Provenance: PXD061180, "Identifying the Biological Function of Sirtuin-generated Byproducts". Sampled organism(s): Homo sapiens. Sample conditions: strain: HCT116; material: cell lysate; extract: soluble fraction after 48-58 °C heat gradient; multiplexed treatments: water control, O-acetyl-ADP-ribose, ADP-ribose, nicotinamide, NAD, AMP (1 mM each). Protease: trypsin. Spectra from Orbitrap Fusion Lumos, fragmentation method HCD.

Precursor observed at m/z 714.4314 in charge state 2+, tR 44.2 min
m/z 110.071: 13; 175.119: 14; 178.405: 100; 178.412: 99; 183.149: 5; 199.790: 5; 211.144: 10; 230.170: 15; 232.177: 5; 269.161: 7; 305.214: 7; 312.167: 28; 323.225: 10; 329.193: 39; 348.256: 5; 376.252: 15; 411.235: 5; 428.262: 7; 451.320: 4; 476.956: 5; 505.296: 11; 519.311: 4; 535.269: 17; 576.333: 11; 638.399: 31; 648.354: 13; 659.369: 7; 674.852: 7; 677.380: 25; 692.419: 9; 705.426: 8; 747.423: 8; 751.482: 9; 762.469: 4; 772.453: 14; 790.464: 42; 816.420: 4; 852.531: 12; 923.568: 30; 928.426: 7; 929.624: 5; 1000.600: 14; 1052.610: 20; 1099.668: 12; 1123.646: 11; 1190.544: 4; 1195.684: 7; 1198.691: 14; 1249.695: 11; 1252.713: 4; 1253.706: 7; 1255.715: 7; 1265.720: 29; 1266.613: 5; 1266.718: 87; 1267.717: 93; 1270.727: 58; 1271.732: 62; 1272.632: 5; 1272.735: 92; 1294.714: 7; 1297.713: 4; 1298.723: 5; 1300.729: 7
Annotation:
- 175.119: y1
- 329.193: y3
- 428.262: y4
- 638.399: y6
- 751.482: y7
- 852.531: y8
- 923.568: y9
- 1052.610: y10
- 376.252: b1
- 505.296: b2
- 576.333: b3
- 677.380: b4
- 790.464: b5
- 1000.600: b7
- 1099.668: b8
- 312.167: y3-17
- 411.235: y4-17
- 659.369: b4-18
- 772.453: b5-18
- 348.256: a1
- 762.469: a5
- 705.426: p-18^2+
- 305.214: cleaved tag
Best match: (tmtpro)-AEATIPLVPGR (prob. 99%)
Calculated mass: 1426.8469 Da; Backbone bonds with an ion: 8 of 10; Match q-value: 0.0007; Species: Homo sapiens; Precursor neutral mass: 1426.848 Da